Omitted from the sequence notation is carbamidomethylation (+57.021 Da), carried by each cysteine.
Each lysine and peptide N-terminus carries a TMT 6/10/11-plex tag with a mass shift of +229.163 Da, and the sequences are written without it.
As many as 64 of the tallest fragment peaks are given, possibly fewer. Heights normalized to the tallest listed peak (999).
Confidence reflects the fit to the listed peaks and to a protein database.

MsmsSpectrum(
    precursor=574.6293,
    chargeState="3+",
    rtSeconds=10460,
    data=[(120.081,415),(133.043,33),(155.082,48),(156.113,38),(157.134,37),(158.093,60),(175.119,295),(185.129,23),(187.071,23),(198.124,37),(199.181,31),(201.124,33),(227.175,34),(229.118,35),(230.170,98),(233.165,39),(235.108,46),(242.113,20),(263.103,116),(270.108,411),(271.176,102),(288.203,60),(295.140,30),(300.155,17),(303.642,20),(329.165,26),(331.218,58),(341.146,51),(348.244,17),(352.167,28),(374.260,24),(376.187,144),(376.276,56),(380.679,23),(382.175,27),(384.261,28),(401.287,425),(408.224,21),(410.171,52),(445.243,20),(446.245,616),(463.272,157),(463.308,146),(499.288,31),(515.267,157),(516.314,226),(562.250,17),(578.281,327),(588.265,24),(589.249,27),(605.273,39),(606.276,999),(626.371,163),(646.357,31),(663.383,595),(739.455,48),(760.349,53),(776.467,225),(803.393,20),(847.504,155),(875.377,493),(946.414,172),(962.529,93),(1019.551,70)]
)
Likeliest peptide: TDCPGDALFDLLR (confidence 99%)
Formula: C72[13C]4H121N18[15N]O24S
Mass error: +0.2 ppm
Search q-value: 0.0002
Protein match: N-acetylmuramoyl-L-alanine amidase (PGLYRP2, Q96PD5)
Protein positions: 528-540
Precursor neutral mass: 1720.866 Da
Order not shown by the fragments: none
Assigned peaks:
175.119 y1
288.203 y2
401.287 y3
516.314 y4
663.383 y5
776.467 y6
847.504 y7
962.529 y8
1019.551 y9
331.218 b1
446.245 b2
606.276 b3
760.349 b5
875.377 b6
946.414 b7
158.093 y1-NH3
271.176 y2-NH3
384.261 y3-NH3
499.288 y4-NH3
646.357 y5-NH3
588.265 b3-H2O
578.281 a3
155.082 internal-PG
157.134 internal-AL-CO
185.129 internal-AL
187.071 internal-DA
199.181 internal-LL-CO
201.124 internal-DL-CO
227.175 internal-LL
229.118 internal-DL
235.108 internal-FD-CO
263.103 internal-FD
270.108 internal-PGD
300.155 internal-DAL
341.146 internal-PGDA
376.187 internal-LFD
120.081 F immonium
133.043 C(cam) immonium
230.170 cleaved tag

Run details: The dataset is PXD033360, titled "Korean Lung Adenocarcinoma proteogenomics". Organism(s): Homo sapiens. Sample conditions: material: lung tissue; clinical group: never-smoker lung adenocarcinoma without EGFR or ALK alteration; extract: tryptic peptides, high-pH reversed-phase fraction, global proteome; fraction: 16. Digest: trypsin. Spectra were acquired by HCD fragmentation; the instrument was Q Exactive.